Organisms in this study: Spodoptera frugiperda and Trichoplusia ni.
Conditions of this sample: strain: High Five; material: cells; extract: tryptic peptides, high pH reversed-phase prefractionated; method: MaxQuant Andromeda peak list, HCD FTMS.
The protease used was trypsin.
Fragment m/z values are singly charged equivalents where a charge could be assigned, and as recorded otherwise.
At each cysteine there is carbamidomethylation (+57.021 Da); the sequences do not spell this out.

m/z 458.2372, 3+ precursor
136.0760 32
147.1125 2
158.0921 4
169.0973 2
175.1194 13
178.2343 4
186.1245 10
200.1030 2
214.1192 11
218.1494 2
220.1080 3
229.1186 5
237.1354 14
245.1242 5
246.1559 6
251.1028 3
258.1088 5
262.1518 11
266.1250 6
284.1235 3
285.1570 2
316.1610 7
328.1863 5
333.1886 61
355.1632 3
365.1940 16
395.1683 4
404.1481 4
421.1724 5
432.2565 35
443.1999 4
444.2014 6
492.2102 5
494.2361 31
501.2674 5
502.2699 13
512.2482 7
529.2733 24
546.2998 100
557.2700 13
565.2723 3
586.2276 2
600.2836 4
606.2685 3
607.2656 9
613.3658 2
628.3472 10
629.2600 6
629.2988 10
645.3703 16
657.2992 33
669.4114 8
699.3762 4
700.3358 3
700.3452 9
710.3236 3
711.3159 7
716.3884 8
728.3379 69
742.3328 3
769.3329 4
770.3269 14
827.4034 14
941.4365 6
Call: VHQEYAVNVASR
ID confidence: 99%
Molecular formula: C59H93N19O19
Mass error: +0.2 ppm
Share of listed intensity explained: 77%
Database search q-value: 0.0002
Protein: Protein lava lamp-like (LOC113508037, A0A7E5X0V2)
Protein positions: 1049-1060
Species: Trichoplusia ni
Observed mass: 1371.690 Da
Order not shown by the fragments: V1-H2
Fragment assignments: y1 (175.1194) | y2 (262.1518) | y3 (333.1886) | y4 (432.2565) | y5 (546.2998) | y6 (645.3703) | b2 (237.1354) | b3 (365.1940) | b4 (494.2361) | b5 (657.2992) | b6 (728.3379) | b7 (827.4034) | y1-NH3 (158.0921) | y2-NH3 (245.1242) | y3-NH3 (316.1610) | y5-NH3 (529.2733) | y6-NH3 (628.3472) | y7-NH3 (699.3762) | b6-H2O (710.3236) | b6-NH3 (711.3159) | b9-NH3^2 (512.2482) | a6 (700.3452) | internal-VN-CO (186.1245) | internal-VN (214.1192) | internal-QE (258.1088) | internal-HQ (266.1250) | internal-AVN (285.1570) | internal-HQE (395.1683) | internal-QEY (421.1724) | internal-QEYA (492.2102) | Imm-Y (136.0760)